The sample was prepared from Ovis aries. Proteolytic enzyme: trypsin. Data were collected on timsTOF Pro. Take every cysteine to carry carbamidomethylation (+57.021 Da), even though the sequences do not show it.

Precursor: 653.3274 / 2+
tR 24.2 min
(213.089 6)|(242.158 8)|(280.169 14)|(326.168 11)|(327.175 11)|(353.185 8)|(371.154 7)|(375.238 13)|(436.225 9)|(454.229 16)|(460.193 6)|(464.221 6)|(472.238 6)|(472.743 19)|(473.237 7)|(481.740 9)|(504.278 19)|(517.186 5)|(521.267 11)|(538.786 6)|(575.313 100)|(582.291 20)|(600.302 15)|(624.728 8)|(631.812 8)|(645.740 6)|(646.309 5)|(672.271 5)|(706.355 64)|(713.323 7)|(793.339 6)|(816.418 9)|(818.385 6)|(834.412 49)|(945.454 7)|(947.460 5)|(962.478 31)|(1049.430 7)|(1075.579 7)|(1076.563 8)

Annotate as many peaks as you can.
{"b2-H2O": 213.089, "b3-H2O": 326.168, "y3": 375.238, "b4-H2O": 454.229, "b4": 472.238, "y8-H2O²⁺": 472.743, "y8²⁺": 481.740, "y4": 504.278, "y5": 575.313, "b5-H2O": 582.291, "b5": 600.302, "y6": 706.355, "b6-H2O": 713.323, "y7-H2O": 816.418, "y7": 834.412, "y8-NH3": 945.454, "y8": 962.478}

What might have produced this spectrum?
- ETLQQMAEVTR: 99%

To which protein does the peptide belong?
PRKCSH beta subunit of glucosidase II (PRKCSH, A0AC11D1A6), residues 221 to 231 (not unique: other genes encoding it, 1).

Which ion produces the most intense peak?
mz=575.313; ion=y5; description=the last 5 residues (AEVTR), charge 1+